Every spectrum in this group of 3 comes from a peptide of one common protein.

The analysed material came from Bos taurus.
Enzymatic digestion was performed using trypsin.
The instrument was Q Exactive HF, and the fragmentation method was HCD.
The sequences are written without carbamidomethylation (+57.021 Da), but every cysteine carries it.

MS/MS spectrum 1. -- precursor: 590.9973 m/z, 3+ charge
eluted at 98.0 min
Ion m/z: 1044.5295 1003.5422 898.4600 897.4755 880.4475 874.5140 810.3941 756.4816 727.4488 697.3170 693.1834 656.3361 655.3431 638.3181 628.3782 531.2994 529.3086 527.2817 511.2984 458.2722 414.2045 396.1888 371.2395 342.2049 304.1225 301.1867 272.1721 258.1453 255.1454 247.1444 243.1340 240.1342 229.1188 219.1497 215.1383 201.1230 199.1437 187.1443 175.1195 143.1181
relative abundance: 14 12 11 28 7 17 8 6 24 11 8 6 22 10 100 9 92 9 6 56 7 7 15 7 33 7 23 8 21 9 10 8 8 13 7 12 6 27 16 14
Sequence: LQEGQVLEFVVASVPR (98%)
Peak identities: 175.1195 is y(1); 199.1437 is internal-VV; 215.1383 is internal-LE-CO; 219.1497 is internal-FV-CO; 240.1342 is internal-VAS-H2O; 243.1340 is internal-LE; 247.1444 is internal-FV; 255.1454 is y(2)-NH3; 258.1453 is internal-VAS; 272.1721 is y(2); 342.2049 is internal-VLE; 371.2395 is y(3); 458.2722 is y(4); 511.2984 is y(5)-H2O; 529.3086 is y(5); 628.3782 is y(6); 638.3181 is b(6)-NH3; 655.3431 is b(6); 727.4488 is y(7); 874.5140 is y(8); 880.4475 is b(8)-NH3; 897.4755 is b(8); 1044.5295 is b(9)

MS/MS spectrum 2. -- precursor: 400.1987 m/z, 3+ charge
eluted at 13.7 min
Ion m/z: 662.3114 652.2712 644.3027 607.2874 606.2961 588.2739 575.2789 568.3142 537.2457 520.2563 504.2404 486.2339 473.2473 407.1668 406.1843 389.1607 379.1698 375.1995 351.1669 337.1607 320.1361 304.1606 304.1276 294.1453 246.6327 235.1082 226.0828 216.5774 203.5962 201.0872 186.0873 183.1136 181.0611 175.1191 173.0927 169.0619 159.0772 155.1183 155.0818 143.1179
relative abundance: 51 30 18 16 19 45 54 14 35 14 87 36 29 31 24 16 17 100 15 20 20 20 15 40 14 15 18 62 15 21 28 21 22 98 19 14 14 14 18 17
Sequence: QAHSLSAEAER (99%)
Peak identities: 159.0772 is internal-SA; 173.0927 is internal-AE-CO; 175.1191 is y(1); 201.0872 is internal-AE; 203.5962 is b(4)-H2O(2+); 304.1606 is y(2); 320.1361 is b(3)-NH3; 337.1607 is b(3); 375.1995 is y(3); 406.1843 is b(4)-H2O; 407.1668 is b(4)-NH3; 486.2339 is y(4)-H2O; 504.2404 is y(4); 520.2563 is b(5)-NH3; 575.2789 is y(5); 606.2961 is b(6)-H2O; 607.2874 is b(6)-NH3; 644.3027 is y(6)-H2O; 662.3114 is y(6)

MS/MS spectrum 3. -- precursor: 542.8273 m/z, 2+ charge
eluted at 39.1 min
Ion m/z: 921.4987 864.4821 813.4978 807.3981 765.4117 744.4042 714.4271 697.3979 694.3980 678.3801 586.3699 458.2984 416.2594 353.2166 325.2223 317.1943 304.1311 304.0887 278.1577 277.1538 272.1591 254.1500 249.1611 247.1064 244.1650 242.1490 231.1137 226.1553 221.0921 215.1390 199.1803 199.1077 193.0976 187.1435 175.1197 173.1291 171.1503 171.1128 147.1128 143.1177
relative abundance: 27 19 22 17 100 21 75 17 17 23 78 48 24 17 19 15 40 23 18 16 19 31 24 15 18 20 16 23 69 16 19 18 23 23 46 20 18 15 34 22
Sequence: LGTVQGIVAAR (99%)
Peak identities: 143.1177 is a(2); 171.1128 is b(2); 175.1197 is y(1); 242.1490 is internal-VAA; 244.1650 is a(3); 254.1500 is b(3)-H2O; 272.1591 is b(3); 317.1943 is y(3); 353.2166 is b(4)-H2O; 416.2594 is y(4); 586.3699 is y(6); 697.3979 is y(7)-NH3; 714.4271 is y(7); 813.4978 is y(8)

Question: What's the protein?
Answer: Laminin subunit beta-2 (LAMB2, E1BDK6).